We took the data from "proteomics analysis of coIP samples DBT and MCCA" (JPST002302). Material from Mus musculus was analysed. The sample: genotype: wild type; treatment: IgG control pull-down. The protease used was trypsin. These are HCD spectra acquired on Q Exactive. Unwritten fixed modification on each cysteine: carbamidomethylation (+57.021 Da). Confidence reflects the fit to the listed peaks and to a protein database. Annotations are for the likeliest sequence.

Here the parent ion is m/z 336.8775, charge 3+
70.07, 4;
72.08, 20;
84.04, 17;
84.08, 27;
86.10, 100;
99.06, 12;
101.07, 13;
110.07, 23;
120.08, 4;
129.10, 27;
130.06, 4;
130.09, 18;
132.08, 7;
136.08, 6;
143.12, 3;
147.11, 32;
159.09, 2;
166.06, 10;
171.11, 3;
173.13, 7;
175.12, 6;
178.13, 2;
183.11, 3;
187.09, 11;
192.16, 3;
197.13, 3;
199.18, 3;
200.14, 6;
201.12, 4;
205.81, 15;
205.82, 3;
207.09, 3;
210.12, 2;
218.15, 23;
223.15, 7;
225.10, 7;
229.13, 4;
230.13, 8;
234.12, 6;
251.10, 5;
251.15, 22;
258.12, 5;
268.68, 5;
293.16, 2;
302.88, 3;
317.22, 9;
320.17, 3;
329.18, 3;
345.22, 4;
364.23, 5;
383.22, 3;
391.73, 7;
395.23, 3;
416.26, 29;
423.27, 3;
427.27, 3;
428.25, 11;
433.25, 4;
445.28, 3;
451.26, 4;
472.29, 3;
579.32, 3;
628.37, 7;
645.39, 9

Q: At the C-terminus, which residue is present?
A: It is lysine (K).

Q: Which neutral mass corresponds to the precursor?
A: It is 1007.611 Da, since (m/z − 1.00728) × 3 gives that value.

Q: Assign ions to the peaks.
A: 147.11 = y1 +K, 218.15 = y2 +A, 317.22 = y3 +V, 445.28 = y4 +Q, 645.39 = y6 +SL, 391.73 = y7²⁺ +H, 364.23 = b3 +LLH, 451.26 = b4 +S, 129.10 = y1-H2O, 130.09 = y1-NH3, 200.14 = y2-H2O, 201.12 = y2-NH3, 427.27 = y4-H2O, 428.25 = y4-NH3, 628.37 = y6-NH3, 383.22 = y7-NH3²⁺, 433.25 = b4-H2O, 199.18 = a2, 423.27 = a4, 143.12 = internal VA-CO, 171.11 = internal VA, 207.09 = internal HS-H2O, 223.15 = internal LH-CO, 225.10 = internal HS, 251.15 = internal LH, 329.18 = internal SLQ, 72.08 = immonium V, 84.04 = immonium Q-NH3, 84.08 = immonium K-NH3, 86.10 = immonium L/I, 101.07 = immonium Q, 110.07 = immonium H

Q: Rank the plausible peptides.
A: LLHSLQVAK - very high, 99%

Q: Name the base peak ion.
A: The m/z 86.10 peak is immonium L/I, meaning the immonium ion of leucine or isoleucine.